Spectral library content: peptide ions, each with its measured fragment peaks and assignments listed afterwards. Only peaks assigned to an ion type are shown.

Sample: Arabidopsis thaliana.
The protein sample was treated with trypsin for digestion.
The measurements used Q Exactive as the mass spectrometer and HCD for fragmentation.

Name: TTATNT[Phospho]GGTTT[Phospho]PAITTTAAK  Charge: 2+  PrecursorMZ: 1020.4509
185.092,12% b2-H2O
218.150,15% y2
256.130,13% b3-H2O
289.187,15% y3
375.186,10% b4
390.234,13% y4
471.219,12% b5-H2O
489.229,12% b5
491.284,17% y5
572.268,15% b6-H3PO4
592.329,77% y6
705.414,19% y7
784.287,9% b8
787.354,11% b9-H3PO4
870.407,12% y18-H3PO4²⁺
873.504,100% y9
883.886,17% y17²⁺
919.404,16% y18²⁺
956.539,21% y10-H3PO4
971.469,63% precursor-H3PO4²⁺
1011.449,44% precursor-H2O²⁺
1054.523,10% y10
1069.413,9% b11-H3PO4
1155.569,19% y11
1256.619,19% y12
1313.633,15% y13
1350.592,9% b14-H3PO4
1370.655,19% y14
1431.551,8% b14-NH3
1453.693,20% y15-H3PO4
Conf.: 95%

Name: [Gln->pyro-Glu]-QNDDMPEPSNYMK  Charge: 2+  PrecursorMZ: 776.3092
199.108,4% internal PE-CO
226.082,6% b2
227.103,10% internal PE
231.061,2% internal DD
278.154,3% y2
299.135,2% internal PSN
341.109,14% b3
428.141,6% a4
438.126,6% b4-H2O
439.107,3% b4-NH3
441.217,3% y3
456.136,100% b4
462.199,4% internal PSNY
483.224,10% y8²⁺
548.744,4% y9²⁺
555.259,3% y4
569.167,2% b5-H2O
587.177,6% b5
593.240,2% internal PSNYM
642.292,2% y5
688.291,3% internal PEPSNY
739.344,55% y6
850.378,2% y7-H2O
868.384,5% y7
947.425,3% y8-H2O
965.440,97% y8
1096.481,3% y9
Conf.: 99%

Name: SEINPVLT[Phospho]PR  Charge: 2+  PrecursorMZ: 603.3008
169.133,3% internal PV-CO
175.119,3% y1
189.087,21% a2
197.129,4% internal PV
200.139,5% internal IN-CO
217.082,76% b2
228.134,23% internal IN
272.172,51% y2
302.171,3% a3
312.155,3% b3-H2O
330.166,24% b3
355.207,3% y3-H3PO4
381.699,34% y6²⁺
426.198,3% b4-H2O
427.183,3% b4-NH3
438.720,11% y7²⁺
444.208,14% b4
453.185,10% y3
468.292,5% y4-H3PO4
495.261,5% y8²⁺
554.310,4% precursor-H3PO4²⁺
566.269,11% y4
594.790,2% precursor-NH3²⁺
664.414,45% y6-H3PO4
665.339,8% y5
762.391,100% y6
778.457,22% y7-H3PO4
836.453,2% b8-H3PO4
858.426,3% y7-H2O
876.433,24% y7
891.541,7% y8-H3PO4
989.521,7% y8
Conf.: 99%

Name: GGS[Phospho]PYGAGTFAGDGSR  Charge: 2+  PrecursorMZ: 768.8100
175.119,11% y1
281.124,13% b4-H3PO4
319.172,23% y3
416.193,14% y4-H2O
444.188,12% b5-H3PO4
491.221,20% y5
501.209,16% b6-H3PO4
562.258,18% y6
572.246,35% b7-H3PO4
628.288,50% y13²⁺
662.799,100% y14-H3PO4²⁺
709.325,21% y7
719.820,61% precursor-H3PO4²⁺
810.373,13% y8
867.396,79% y9
938.432,26% y10
995.453,86% y11
1158.516,16% y12
Conf.: 99%